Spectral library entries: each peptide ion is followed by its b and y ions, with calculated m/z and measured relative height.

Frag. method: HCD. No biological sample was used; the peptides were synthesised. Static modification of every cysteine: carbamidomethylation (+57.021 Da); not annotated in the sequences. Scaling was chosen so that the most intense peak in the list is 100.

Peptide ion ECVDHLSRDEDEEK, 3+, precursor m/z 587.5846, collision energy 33
-----
147.113/70% [y1+]
276.155/48% [y2+]
290.081/37% [b2+]
405.198/14% [y3+]
499.230/6% [b8++]
504.217/27% [y8++]
520.225/6% [y4+]
556.743/8% [b9++]
560.759/38% [y9++]
629.289/94% [y10++]
649.268/9% [y5+]
678.778/26% [b11++]
686.802/100% [y11++]
736.337/79% [y12++]
743.299/24% [b12++]
764.294/9% [y6+]
807.820/18% [b13++]
816.352/27% [y13++]
1007.428/15% [y8+]
1112.479/6% [b9+]
1120.512/14% [y9+]
-----

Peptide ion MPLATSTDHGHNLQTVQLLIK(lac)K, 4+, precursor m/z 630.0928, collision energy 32
-----
147.113/19% [y1+]
229.101/12% [b2+]
287.202/3% [y4++]
342.185/26% [b3+]
347.229/100% [y2+]
407.773/2% [y6++]
413.222/10% [b4+]
457.285/4% [y11+++]
459.219/1% [b13+++]
460.313/50% [y3+]
501.905/23% [b14+++]
514.269/6% [b5+]
535.588/25% [b15+++]
573.397/62% [y4+]
574.761/15% [b11++]
631.783/44% [b12++]
686.481/85% [y5+]
688.325/42% [b13++]
702.383/44% [y18+++]
752.354/16% [b14++]
791.086/3% [b21+++]
802.878/31% [b15++]
814.540/94% [y6+]
817.376/10% [b8+]
852.412/6% [b16++]
913.608/9% [y7+]
916.441/10% [b17++]
954.435/4% [b9+]
972.983/8% [b18++]
1002.547/3% [y17++]
1014.656/9% [y8+]
1053.071/8% [y18++]
1088.590/10% [y19++]
1148.515/10% [b11+]
1255.798/2% [y10+]
-----

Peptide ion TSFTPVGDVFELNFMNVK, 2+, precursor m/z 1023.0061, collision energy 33
-----
147.113/41% [y1+]
189.087/43% [b2+]
246.181/16% [y2+]
336.155/51% [b3+]
360.224/44% [y3+]
437.203/49% [b4+]
491.265/41% [y4+]
534.256/8% [b5+]
571.289/4% [y9++]
633.324/4% [b6+]
638.333/40% [y5+]
690.346/3% [b7+]
752.376/70% [y6+]
804.908/24% [y14++]
855.432/7% [y15++]
865.460/47% [y7+]
904.441/4% [b9+]
972.482/10% [y17++]
994.503/49% [y8+]
1141.571/100% [y9+]
1240.639/35% [y10+]
1355.666/22% [y11+]
1412.688/99% [y12+]
1511.756/24% [y13+]
1608.809/99% [y14+]
1709.857/4% [y15+]
-----

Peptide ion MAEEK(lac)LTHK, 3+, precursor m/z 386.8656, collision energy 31
-----
142.589/1% [y2++]
147.113/48% [y1+]
193.113/2% [y3++]
203.085/20% [b2+]
249.655/2% [y4++]
284.172/39% [y2+]
331.147/4% [b5++]
332.127/8% [b3+]
349.713/12% [y5++]
385.219/54% [y3+]
414.235/21% [y6++]
461.170/4% [b4+]
478.756/24% [y7++]
498.303/40% [y4+]
514.275/100% [y8++]
661.286/1% [b5+]
698.420/34% [y5+]
827.462/49% [y6+]
956.505/5% [y7+]
-----

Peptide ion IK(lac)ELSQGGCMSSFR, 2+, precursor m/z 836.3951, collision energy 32
-----
175.119/17% [y1+]
314.207/87% [b2+]
322.187/6% [y2+]
409.219/10% [y3+]
443.250/100% [b3+]
496.251/16% [y4+]
556.334/9% [b4+]
627.292/7% [y5+]
643.366/3% [b5+]
679.795/1% [y12++]
771.425/2% [b6+]
844.344/9% [y7+]
885.468/1% [b8+]
901.365/18% [y8+]
-----

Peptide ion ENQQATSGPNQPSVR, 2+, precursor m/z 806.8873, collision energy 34
-----
175.119/13% [y1+]
244.093/8% [b2+]
274.187/3% [y2+]
361.219/5% [y3+]
372.151/12% [b3+]
399.217/2% [y7++]
427.728/1% [y8++]
458.272/82% [y4+]
471.244/1% [y9++]
500.210/7% [b4+]
521.767/1% [y10++]
571.247/6% [b5+]
586.331/10% [y5+]
672.295/2% [b6+]
700.374/3% [y6+]
759.327/1% [b7+]
797.426/42% [y7+]
816.348/1% [b8+]
854.448/75% [y8+]
913.401/1% [b9+]
941.480/84% [y9+]
1027.444/1% [b10+]
1042.528/100% [y10+]
1113.565/88% [y11+]
1155.503/1% [b11+]
1241.623/34% [y12+]
1369.682/3% [y13+]
-----

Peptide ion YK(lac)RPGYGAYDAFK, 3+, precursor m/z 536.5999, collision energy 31
-----
147.113/100% [y1+]
183.113/3% [y3++]
240.626/1% [y4++]
260.648/18% [b3++]
294.181/44% [y2+]
322.158/6% [y5++]
337.685/21% [b5++]
357.676/2% [y6++]
364.187/14% [b2+]
365.218/41% [y3+]
419.216/17% [b6++]
447.727/13% [b7++]
467.719/2% [y8++]
480.245/33% [y4+]
483.246/44% [b8++]
520.288/31% [b3+]
544.756/4% [y10++]
564.777/8% [b9++]
617.341/1% [b4+]
622.291/33% [b10++]
622.807/82% [y11++]
643.309/36% [y5+]
657.809/7% [b11++]
674.362/36% [b5+]
714.346/15% [y6+]
722.865/73% [y12++]
771.367/47% [y7+]
837.425/14% [b6+]
894.447/15% [b7+]
934.430/8% [y8+]
965.484/17% [b8+]
991.452/5% [y9+]
1088.505/8% [y10+]
1128.547/1% [b9+]
1243.574/14% [b10+]
1244.606/7% [y11+]
1314.611/8% [b11+]
-----

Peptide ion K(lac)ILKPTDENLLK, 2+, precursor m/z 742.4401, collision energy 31
-----
147.113/83% [y1+]
260.197/24% [y2+]
314.207/59% [b2+]
366.200/3% [y6++]
427.292/31% [b3+]
465.251/7% [y8++]
487.324/9% [y4+]
499.282/4% [b8++]
529.298/13% [y9++]
555.386/1% [b4+]
556.303/30% [b9++]
585.840/4% [y10++]
612.845/15% [b10++]
616.366/9% [y5+]
642.382/13% [y11++]
731.393/6% [y6+]
832.441/8% [y7+]
868.514/8% [b7+]
929.494/100% [y8+]
997.556/9% [b8+]
1057.589/10% [y9+]
1111.599/22% [b9+]
1170.673/26% [y10+]
1224.683/12% [b10+]
1337.767/12% [b11+]
-----

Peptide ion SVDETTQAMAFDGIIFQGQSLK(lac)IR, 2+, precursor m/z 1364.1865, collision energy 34
-----
175.119/31% [y1+]
187.108/10% [b2+]
288.203/19% [y2+]
302.135/15% [b3+]
431.177/13% [b4+]
488.319/29% [y3+]
532.225/10% [b5+]
601.403/12% [y4+]
633.273/3% [b6+]
688.435/24% [y5+]
761.331/7% [b7+]
816.494/10% [y6+]
832.368/23% [b8+]
873.515/65% [y7+]
963.409/5% [b9+]
1001.574/41% [y8+]
1034.446/5% [b10+]
1148.642/100% [y9+]
1261.726/90% [y10+]
1374.810/10% [y11+]
1431.832/87% [y12+]
1546.859/49% [y13+]
1693.927/49% [y14+]
1764.964/50% [y15+]
1896.005/26% [y16+]
1967.042/14% [y17+]
-----

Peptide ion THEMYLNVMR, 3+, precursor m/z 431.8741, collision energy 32
-----
175.119/100% [y1+]
203.118/11% [y3++]
239.114/30% [b2+]
250.102/3% [b4++]
260.139/12% [y4++]
306.159/30% [y2+]
331.634/2% [b5++]
368.156/56% [b3+]
405.228/34% [y3+]
445.197/2% [b7++]
463.733/2% [y7++]
494.731/3% [b8++]
499.197/48% [b4+]
519.271/83% [y4+]
632.355/14% [y5+]
662.260/48% [b5+]
775.344/7% [b6+]
889.387/7% [b7+]
-----